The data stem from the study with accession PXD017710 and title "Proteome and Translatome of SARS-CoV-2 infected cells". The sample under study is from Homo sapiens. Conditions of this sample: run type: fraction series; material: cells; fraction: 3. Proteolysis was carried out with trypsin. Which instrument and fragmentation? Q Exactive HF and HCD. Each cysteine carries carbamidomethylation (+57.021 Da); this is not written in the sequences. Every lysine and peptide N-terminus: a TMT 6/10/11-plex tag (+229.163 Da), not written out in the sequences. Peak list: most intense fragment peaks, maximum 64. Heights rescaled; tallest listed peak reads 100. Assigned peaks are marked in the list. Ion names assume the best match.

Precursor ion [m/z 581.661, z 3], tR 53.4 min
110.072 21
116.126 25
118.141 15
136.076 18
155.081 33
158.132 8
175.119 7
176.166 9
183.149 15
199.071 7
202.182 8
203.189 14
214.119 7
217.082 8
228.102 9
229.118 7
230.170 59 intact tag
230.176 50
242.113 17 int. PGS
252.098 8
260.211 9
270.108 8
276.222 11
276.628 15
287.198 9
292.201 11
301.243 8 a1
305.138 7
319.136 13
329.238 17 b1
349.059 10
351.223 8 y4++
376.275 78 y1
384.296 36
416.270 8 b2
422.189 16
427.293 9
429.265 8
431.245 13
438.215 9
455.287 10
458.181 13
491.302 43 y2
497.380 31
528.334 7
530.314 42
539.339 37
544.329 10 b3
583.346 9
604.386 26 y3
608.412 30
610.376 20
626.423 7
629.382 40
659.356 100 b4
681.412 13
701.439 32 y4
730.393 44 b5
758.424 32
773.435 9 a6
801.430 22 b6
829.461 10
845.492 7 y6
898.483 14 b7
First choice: VSQDAAPGSPLDK (confidence 0.99)
Modified residues: only the fixed ones
Monoisotopic mass: 1741.9616 Da
Matched intensity: 40%
Protein match: Hydroxymethylglutaryl-CoA synthase, mitochondrial (HMGCS2, P54868)
Protein positions: 425-437
Species: Homo sapiens
Measured neutral mass: 1741.961 Da